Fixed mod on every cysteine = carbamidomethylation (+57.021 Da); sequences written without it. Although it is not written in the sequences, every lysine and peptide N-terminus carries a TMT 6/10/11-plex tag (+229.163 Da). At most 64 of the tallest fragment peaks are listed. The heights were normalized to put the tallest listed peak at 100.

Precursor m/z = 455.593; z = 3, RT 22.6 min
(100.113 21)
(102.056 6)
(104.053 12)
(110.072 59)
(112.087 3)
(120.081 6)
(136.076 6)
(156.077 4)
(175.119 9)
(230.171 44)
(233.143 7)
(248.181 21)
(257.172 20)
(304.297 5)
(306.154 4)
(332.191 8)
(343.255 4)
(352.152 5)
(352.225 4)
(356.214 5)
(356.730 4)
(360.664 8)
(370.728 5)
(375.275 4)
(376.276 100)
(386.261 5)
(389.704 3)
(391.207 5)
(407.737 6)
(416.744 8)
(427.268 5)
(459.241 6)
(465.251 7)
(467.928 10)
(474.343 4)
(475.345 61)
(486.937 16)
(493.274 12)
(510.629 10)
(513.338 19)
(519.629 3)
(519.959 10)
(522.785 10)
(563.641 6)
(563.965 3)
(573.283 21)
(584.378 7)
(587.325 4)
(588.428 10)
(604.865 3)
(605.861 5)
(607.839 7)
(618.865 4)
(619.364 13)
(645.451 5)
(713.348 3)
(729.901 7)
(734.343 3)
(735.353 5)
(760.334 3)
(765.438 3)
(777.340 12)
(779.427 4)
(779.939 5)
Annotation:
- 104.053: immonium M
- 230.171: cleaved tag
- 376.276: y1
- 459.241: b2
- 475.345: y2
- 573.283: b3
- 588.428: y3
- 645.451: y4
- 777.340: b5
Candidate: DNNM[+15.9949]GLVK - very high, 99%
PTMs: oxidation on M4 | Elemental formula: C52[13C]8H103N13[15N]2O18S | Cleavages seen: 6 of 7 | Source protein: COP9 signalosome complex subunit 3 (Cops3, Q68FW9) | Residues: 289-296 | Measured neutral mass: 1363.757 Da

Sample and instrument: In terms of species, the sample is from Rattus norvegicus. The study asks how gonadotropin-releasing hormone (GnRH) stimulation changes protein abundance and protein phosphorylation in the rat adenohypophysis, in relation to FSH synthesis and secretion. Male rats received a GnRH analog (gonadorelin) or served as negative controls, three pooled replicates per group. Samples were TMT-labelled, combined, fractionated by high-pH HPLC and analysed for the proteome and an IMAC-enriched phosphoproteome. Experimental condition: material: adenohypophysis; multiplexed conditions: negative control and GnRH (gonadorelin) treated. The enzyme used for digestion was trypsin. Measured on Q Exactive HF (HCD).